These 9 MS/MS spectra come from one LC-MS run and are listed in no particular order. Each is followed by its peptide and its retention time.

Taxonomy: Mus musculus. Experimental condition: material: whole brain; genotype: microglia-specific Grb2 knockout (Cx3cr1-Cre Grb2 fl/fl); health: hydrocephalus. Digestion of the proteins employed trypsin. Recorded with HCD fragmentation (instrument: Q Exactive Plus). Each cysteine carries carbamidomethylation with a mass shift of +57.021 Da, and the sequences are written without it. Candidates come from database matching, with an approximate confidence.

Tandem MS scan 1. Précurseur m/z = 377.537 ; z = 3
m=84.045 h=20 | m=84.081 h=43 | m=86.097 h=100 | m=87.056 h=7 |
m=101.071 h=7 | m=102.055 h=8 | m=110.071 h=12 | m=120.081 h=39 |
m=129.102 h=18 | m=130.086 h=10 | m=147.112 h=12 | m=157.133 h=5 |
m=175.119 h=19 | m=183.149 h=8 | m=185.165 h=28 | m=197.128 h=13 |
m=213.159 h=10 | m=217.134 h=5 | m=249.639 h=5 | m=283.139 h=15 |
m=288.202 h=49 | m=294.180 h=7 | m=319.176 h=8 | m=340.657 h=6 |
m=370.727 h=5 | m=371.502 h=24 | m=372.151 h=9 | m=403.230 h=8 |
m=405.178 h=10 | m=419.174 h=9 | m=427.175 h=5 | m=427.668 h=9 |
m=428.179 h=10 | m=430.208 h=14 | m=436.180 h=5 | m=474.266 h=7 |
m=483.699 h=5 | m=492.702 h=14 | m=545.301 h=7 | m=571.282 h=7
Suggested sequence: FPGQLNADLR [99%]
Fragment ions: imm L/I 86.097 | y2 288.202 | imm F 120.081 | imm Q-NH3 84.045 | y1 175.119 | internal PGQ 283.139 | b4 430.208 | y3 403.230 | y4 474.266 | imm N 87.056 | imm Q 101.071 | y5-NH3 571.282 | a2 217.134
Elution time: 76.8 minutes

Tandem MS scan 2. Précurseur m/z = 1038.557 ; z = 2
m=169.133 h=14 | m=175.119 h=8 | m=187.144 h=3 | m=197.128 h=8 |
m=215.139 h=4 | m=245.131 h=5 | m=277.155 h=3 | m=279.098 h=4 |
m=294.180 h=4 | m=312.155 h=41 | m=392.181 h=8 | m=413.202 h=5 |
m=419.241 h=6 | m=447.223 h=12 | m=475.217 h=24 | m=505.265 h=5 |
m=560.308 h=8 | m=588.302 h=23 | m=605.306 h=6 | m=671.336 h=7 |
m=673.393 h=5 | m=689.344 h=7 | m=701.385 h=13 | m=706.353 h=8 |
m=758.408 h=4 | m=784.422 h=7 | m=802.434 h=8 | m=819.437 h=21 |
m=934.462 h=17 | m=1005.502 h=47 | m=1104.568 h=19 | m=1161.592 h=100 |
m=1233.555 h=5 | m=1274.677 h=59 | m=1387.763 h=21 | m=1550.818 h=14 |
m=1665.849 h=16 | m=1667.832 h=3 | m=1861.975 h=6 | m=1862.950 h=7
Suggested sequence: LTPVDYLLGVADLTGELMR [99%]
Fragment ions: y11 1161.592 | y12 1274.677 | y9 1005.502 | internal PVD 312.155 | internal PVDY 475.217 | internal PVDYL 588.302 | y7 819.437 | y13 1387.763 | y10 1104.568 | y8 934.462 | y15 1665.849 | y14 1550.818 | internal PVDYLL 701.385 | internal DYL 392.181 | y6 706.353 | y1 175.119 | b7 802.434 | b2-H2O 197.128 | b6 689.344 | b7-H2O 784.422 | b6-H2O 671.336 | y5 605.306 | y17 1861.975 | y3 419.241 | internal LM 245.131 | internal TPVD 413.202 | internal DYLL 505.265 | b2 215.139 | b3-H2O 294.180 | internal DY 279.098 | internal YL 277.155 | a2 187.144
Elution time: 173.6 minutes

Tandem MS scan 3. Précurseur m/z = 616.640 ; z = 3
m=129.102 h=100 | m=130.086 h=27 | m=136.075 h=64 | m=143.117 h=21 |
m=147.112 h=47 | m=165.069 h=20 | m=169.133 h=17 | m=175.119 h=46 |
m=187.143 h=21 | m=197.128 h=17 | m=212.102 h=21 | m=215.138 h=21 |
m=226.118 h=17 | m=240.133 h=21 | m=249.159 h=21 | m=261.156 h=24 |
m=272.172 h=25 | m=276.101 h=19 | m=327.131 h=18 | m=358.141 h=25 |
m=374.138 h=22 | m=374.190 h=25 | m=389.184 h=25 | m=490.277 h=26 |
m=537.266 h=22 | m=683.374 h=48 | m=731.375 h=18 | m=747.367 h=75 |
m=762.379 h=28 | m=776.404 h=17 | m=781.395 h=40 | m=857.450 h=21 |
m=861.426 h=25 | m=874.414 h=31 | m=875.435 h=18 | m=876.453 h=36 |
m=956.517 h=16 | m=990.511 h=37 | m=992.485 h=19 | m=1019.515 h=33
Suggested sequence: M(ox)QLKPMEINPEM(ox)LNK [98%]
Fragment ions: y1-H2O 129.102 | y6 747.367 | y6-CH4SO 683.374 | y1 147.112 | b7 874.414 | y1-NH3 130.086 | y6 2+ 374.190 | internal PME 358.141 | b3 389.184 | y2 261.156 | internal PEM(ox) 374.138 | b2-CH4SO 212.102 | b2 276.101
Elution time: 77.0 minutes

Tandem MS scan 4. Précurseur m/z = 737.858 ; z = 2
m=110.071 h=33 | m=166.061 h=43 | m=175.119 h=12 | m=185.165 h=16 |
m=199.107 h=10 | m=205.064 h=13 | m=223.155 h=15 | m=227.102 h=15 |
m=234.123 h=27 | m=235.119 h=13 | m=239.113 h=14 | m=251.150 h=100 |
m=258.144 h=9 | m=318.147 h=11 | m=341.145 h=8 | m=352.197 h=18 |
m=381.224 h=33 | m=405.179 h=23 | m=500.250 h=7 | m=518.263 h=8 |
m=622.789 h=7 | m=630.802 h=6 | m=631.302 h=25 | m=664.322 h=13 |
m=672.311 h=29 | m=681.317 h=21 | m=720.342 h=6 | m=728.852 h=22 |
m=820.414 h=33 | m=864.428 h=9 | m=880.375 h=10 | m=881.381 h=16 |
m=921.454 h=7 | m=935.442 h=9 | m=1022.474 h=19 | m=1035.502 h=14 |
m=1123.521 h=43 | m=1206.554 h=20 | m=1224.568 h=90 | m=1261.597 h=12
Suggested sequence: IHTTSDGVSSVSER [99%]
Fragment ions: b2 251.150 | y12 1224.568 | y11 1123.521 | y8 820.414 | imm H 110.071 | y13-H2O 2+ 672.311 | parent-H2O 2+ 728.852 | y13 2+ 681.317 | y12-H2O 1206.554 | y10 1022.474 | b3 352.197 | a2 223.155 | internal HT 239.113 | y6 664.322 | y1 175.119 | y9 935.442
Elution time: 27.7 minutes

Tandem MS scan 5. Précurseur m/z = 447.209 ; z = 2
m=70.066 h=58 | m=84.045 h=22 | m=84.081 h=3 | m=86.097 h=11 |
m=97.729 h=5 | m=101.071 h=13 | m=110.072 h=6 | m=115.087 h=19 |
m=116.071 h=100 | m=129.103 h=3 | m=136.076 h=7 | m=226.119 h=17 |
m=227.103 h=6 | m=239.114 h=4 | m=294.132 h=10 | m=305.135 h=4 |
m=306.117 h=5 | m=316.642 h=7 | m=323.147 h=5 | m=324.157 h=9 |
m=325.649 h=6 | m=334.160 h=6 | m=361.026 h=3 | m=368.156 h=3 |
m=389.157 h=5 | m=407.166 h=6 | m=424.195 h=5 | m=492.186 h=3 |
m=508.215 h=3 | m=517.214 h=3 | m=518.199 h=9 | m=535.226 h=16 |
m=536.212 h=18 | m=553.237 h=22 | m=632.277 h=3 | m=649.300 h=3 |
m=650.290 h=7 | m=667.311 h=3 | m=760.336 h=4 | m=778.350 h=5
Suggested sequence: QGHTEPQP [99%]
Fragment ions: y1 116.071 | imm P 70.066 | imm E-H2O 84.045 | b5 553.237 | b5-NH3 536.212 | y2-H2O 226.119 | b5-H2O 535.226 | a1 101.071 | y3-NH3 324.157 | b6-H2O 2+ 316.642 | b6 650.290 | y2-NH3 227.103 | imm H 110.072 | b4-NH3 407.166 | b6 2+ 325.649 | b3 323.147 | b7 778.350 | b3-NH3 306.117 | b4 424.195 | internal HT 239.114 | b3-H2O 305.135 | b7-H2O 760.336 | internal HTE 368.156 | b6-H2O 632.277
Elution time: 18.6 minutes

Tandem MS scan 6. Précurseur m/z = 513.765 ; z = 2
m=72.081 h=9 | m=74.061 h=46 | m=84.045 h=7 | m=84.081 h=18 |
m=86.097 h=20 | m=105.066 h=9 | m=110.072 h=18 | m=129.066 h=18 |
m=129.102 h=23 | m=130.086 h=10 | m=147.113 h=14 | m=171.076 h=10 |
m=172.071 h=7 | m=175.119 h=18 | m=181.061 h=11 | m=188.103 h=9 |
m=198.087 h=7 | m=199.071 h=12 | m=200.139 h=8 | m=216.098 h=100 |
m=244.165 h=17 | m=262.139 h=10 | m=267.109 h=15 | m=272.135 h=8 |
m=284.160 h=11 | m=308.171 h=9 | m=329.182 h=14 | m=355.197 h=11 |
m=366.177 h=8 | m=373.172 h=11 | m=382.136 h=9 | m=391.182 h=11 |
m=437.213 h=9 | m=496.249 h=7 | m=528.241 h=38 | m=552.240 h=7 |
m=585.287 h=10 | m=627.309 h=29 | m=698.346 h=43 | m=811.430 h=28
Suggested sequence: TNLAVHEDK [99%]
Fragment ions: b2 216.098 | a1 74.061 | y6 698.346 | y4 528.241 | y5 627.309 | y7 811.430 | y1-H2O 129.102 | imm L/I 86.097 | imm H 110.072 | imm K-NH3 84.081 | internal HE 267.109 | b3 329.182 | y1 147.113 | b2-NH3 199.071 | y3 391.182 | y3-H2O 373.172 | y1-NH3 130.086 | y2 262.139 | internal HED 382.136 | imm V 72.081 | a2 188.103 | internal AVH 308.171 | internal AVHE 437.213 | internal VHE 366.177 | b2-H2O 198.087 | imm E-H2O 84.045
Elution time: 21.1 minutes

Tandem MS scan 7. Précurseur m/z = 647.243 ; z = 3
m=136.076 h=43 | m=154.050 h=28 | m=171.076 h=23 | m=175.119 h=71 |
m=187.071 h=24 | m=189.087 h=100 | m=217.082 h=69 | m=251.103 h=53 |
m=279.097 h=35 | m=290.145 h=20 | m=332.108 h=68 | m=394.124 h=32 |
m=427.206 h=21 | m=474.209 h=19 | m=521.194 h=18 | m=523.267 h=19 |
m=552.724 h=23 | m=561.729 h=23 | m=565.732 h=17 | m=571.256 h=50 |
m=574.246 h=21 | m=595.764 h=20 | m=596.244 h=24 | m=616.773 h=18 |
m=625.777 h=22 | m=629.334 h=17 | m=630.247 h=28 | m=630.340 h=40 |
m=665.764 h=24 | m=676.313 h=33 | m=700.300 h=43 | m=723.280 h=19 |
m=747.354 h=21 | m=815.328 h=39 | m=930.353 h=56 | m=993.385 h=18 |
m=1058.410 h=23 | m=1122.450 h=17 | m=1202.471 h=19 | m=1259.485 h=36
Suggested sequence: SEDYDAGGSQDDEGSHDR [99%]
Fragment ions: a2 189.087 | y1 175.119 | b2 217.082 | b3 332.108 | y8 930.353 | internal DY-CO 251.103 | y5 571.256 | imm Y 136.076 | y6 700.300 | y7 815.328 | y12 1259.485 | internal DY 279.097 | internal DYD 394.124 | y12 2+ 630.247 | y13 2+ 665.764 | internal DA 187.071 | y9 1058.410 | y3 427.206 | y2 290.145 | y14 2+ 723.280 | y11 1202.471 | y9-NH3 2+ 521.194
Elution time: 19.3 minutes

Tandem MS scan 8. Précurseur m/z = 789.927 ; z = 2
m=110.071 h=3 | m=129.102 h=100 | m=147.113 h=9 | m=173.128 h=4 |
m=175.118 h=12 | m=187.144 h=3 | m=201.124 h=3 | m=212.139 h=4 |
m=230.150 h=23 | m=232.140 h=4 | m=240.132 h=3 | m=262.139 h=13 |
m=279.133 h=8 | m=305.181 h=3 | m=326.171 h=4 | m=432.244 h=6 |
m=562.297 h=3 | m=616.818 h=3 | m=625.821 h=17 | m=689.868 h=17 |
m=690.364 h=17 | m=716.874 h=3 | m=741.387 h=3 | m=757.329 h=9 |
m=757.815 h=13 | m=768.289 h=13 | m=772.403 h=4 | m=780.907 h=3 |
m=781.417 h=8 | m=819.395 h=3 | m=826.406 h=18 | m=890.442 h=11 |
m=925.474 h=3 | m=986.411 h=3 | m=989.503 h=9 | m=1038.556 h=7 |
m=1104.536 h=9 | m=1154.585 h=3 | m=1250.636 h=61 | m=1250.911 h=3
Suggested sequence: VTKPDLVHQEAVDK [99%]
Fragment ions: y1-H2O 129.102 | y11 1250.636 | internal TK 230.150 | y7 826.406 | y11 2+ 625.821 | y12 2+ isotope 690.364 | y12 2+ 689.868 | y2 262.139 | y1 147.113 | parent-NH3 2+ 781.417 | y9 1038.556 | y4 432.244 | a2 173.128 | internal TK-H2O 212.139 | internal PDL 326.171 | b2 201.124 | y11-H2O 2+ 616.818 | imm H 110.071 | y8 925.474 | internal PDLVH 562.297 | b13 2+ 716.874
Elution time: 37.5 minutes

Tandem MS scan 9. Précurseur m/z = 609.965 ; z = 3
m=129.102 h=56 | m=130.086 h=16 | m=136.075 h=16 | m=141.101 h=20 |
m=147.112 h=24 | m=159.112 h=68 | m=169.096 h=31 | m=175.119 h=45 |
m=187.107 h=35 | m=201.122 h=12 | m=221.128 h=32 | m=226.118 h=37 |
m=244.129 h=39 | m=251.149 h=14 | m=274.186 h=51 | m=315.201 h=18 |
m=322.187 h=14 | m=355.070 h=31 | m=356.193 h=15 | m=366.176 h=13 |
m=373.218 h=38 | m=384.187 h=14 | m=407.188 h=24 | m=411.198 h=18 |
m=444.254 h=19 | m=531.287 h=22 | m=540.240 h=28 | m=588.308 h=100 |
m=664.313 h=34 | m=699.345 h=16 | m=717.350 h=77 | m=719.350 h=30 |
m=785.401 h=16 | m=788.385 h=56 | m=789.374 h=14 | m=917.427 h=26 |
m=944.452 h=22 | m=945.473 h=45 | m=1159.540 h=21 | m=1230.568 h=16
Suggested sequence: SVGVSAPAGGQEAEGSAPTR [99%]
Fragment ions: y6 588.308 | y7 717.350 | a2 159.112 | y8 788.385 | y1 175.119 | b3 244.129 | y3 373.218 | b3-H2O 226.118 | b2 187.107 | y14 2+ 664.313 | b2-H2O 169.096 | internal PAGGQE 540.240 | y9 917.427 | y5 531.287 | y12 1159.540 | y4 444.254 | internal PAGGQ 411.198 | y7-H2O 699.345 | y13 1230.568 | y3-NH3 356.193
Elution time: 42.4 minutes